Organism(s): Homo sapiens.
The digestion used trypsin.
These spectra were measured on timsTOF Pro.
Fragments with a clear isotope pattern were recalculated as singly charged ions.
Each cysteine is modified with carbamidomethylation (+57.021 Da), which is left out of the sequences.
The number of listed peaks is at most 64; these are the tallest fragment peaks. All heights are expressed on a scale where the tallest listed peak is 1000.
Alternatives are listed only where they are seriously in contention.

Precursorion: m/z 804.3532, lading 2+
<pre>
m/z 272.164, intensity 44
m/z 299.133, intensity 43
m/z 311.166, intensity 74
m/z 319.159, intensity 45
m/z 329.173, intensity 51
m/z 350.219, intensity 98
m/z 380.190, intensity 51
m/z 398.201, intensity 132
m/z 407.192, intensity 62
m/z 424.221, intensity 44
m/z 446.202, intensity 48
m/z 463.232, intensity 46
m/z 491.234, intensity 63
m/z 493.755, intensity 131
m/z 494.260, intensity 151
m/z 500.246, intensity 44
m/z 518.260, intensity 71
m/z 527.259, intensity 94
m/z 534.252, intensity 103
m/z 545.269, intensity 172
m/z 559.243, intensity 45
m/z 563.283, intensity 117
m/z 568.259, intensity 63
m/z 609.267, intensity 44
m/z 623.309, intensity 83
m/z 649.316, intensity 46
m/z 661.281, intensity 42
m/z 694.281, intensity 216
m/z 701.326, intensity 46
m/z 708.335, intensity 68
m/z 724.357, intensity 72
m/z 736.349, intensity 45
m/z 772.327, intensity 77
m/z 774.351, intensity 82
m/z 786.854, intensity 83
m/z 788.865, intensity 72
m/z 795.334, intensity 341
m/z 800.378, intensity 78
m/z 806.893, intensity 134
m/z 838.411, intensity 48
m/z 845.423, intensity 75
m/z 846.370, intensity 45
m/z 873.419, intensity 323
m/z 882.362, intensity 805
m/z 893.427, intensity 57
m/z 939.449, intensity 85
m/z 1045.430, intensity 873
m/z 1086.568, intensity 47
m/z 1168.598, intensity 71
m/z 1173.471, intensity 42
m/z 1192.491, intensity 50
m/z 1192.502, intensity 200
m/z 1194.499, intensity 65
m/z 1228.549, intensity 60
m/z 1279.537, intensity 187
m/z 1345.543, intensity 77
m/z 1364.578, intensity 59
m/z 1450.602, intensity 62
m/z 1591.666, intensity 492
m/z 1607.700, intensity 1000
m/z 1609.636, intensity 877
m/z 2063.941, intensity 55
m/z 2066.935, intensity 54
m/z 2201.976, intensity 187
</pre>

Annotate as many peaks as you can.
319.16 = y3; 534.25 = y5; 694.28 = y6; 795.33 = y7; 882.36 = y8; 1045.43 = y9; 1192.49 = y10; 1279.54 = y11; 563.28 = b6; 311.17 = b4-H2O; 398.20 = b5-H2O; 545.27 = b6-H2O; 708.34 = b7-H2O; 1607.70 = prec; 407.19 = int(ATSF)

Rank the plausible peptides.
VGATSFYSTCQSN[Deamidated]GK
Estimated confidence: fairly high